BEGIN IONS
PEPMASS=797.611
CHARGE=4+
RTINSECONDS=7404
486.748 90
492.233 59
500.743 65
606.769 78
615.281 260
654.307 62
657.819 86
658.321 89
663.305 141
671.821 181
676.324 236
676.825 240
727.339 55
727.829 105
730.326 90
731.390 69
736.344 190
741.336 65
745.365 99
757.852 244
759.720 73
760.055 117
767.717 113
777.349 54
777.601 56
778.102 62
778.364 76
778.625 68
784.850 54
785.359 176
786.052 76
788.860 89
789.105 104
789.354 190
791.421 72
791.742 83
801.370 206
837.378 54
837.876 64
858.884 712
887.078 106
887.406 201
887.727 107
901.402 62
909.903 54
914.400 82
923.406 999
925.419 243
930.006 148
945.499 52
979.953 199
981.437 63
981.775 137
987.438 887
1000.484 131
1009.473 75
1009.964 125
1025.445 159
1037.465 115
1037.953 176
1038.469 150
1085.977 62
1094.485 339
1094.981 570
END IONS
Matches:
  LNWDDRTVNDLEDSYGQQWT[Formyl]YEQRK | moderate
Labelled peaks:
mz,ion
923.406,y14²⁺
987.438,y23³⁺
858.884,y13²⁺
1094.981,y17²⁺ isotope
1094.485,y17²⁺
615.281,b10²⁺
757.852,y11²⁺
925.419,y22³⁺
676.825,y10²⁺ isotope
676.324,y10²⁺
801.370,y12²⁺
887.406,y21³⁺ isotope
979.953,y15²⁺
736.344,b12²⁺
671.821,b11²⁺
785.359,b13-NH3²⁺
1025.445,y24³⁺
663.305,b11-NH3²⁺
1000.484,b8
1037.465,y16²⁺
887.078,y21³⁺
727.829,b12-NH3²⁺
914.400,y14-H2O²⁺
606.769,b10-NH3²⁺
500.743,b8²⁺
837.876,b14²⁺ isotope
901.402,b7
1085.977,y17-NH3²⁺
492.233,b8-NH3²⁺
727.339,b12-H2O²⁺
784.850,b13-H2O²⁺
909.903,b15-H2O²⁺
837.378,b14²⁺

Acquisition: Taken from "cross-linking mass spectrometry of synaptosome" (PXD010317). In terms of species, the sample is from Mus musculus. Conditions of this sample: run type: fraction series; strain: C57BL/6; material: hippocampus; extract: synaptosome fraction; treatment: DSSO cross-linking; fraction: SCX fraction 18. Protease for the digest: trypsin. Measured on LTQ Orbitrap Elite (CID).